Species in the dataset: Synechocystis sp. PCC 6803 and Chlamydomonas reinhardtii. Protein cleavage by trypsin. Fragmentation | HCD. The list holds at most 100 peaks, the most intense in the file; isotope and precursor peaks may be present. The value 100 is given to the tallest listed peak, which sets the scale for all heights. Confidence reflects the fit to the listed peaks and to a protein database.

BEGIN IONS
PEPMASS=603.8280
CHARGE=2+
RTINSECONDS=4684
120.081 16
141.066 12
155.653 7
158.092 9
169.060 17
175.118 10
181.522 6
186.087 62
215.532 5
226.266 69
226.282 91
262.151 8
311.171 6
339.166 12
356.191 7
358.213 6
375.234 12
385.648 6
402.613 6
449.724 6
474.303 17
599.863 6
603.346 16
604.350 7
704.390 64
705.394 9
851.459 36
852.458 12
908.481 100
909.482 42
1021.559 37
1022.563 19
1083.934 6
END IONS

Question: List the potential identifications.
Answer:
* ANLGFTEVLSR - 0.99

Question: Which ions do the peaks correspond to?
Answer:
120.081  imm F
158.092  a2+
169.060  b2-NH3+
175.118  y1+
186.087  b2+
262.151  y2+
339.166  b4-NH3+
356.191  b4+
375.234  y3+
474.303  y4+
704.390  y6+
705.394  y6+ M+1
851.459  y7+
852.458  y7+ M+1
908.481  y8+
909.482  y8+ M+1
1021.559  y9+
1022.563  y9+ M+1

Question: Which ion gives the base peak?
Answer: At m/z 908.481 the ion is y8+, which denotes the last 8 residues (GFTEVLSR), charge 1+.

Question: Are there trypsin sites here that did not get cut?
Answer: No.

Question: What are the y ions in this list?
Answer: y1, y2, y3, y4, y6, y7, y8 and y9.

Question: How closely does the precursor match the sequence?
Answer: Theory gives m/z 603.8275; the error is then +0.8 ppm.